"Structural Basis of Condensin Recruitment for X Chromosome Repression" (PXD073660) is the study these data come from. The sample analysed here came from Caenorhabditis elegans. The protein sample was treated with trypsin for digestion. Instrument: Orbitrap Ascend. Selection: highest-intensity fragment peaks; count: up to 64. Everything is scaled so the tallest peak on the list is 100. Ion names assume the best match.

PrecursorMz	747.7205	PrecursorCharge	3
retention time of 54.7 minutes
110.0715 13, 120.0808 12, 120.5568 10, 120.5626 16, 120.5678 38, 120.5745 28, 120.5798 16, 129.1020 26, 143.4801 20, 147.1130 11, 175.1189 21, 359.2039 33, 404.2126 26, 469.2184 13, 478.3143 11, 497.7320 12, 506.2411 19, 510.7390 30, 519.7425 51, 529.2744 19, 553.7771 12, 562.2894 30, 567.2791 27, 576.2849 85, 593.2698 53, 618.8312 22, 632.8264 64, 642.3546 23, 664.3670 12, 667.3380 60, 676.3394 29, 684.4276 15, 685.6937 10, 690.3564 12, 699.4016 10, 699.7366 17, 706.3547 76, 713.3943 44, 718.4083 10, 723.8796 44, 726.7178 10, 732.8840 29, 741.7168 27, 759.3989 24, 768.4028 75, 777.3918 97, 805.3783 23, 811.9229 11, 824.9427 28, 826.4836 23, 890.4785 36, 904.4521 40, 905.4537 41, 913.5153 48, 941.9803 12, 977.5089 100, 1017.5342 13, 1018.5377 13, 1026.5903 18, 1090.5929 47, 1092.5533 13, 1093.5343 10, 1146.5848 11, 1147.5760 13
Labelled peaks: 175.12: y1 | 359.20: y3 | 506.24: y4 | 593.27: y5 | 706.35: y6 | 777.39: y7 | 890.48: y8 | 977.51: y9 | 1090.59: y10 | 478.31: b4 | 469.22: b8^2+ | 519.74: b9^2+ | 576.28: b10^2+ | 632.83: b11^2+ | 676.34: b12^2+ | 732.88: b13^2+ | 768.40: b14^2+ | 824.94: b15^2+ | 941.98: b17^2+ | 529.27: y5-64 | 642.35: y6-64 | 713.39: y7-64 | 913.52: y9-64 | 1026.59: y10-64 | 510.74: b9-18^2+ | 567.28: b10-18^2+ | 667.34: b12-18^2+ | 723.88: b13-18^2+ | 759.40: b14-18^2+ | 741.72: p-18^3+ | 110.07: immonium H
Top candidate: KVHINGC(triox)HTLLSLALSM(ox)PSR (confidence 85%)
Modifications: trioxidation on C7 and oxidation on M17
Chemical formula: C94H161N29O30S2
Calculated mass: 2240.1406 Da
Mass error: -0.4 ppm
Backbone bonds with an ion: 12 of 19
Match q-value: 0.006
Protein: Condensin complex subunit dpy-26 (dpy-26, G5EGE9)
Position in protein: 1123-1142
Organism: Caenorhabditis elegans
Measured neutral mass: 2240.140 Da
Order taken from the database: K1-I4, N5-H8, P18-S19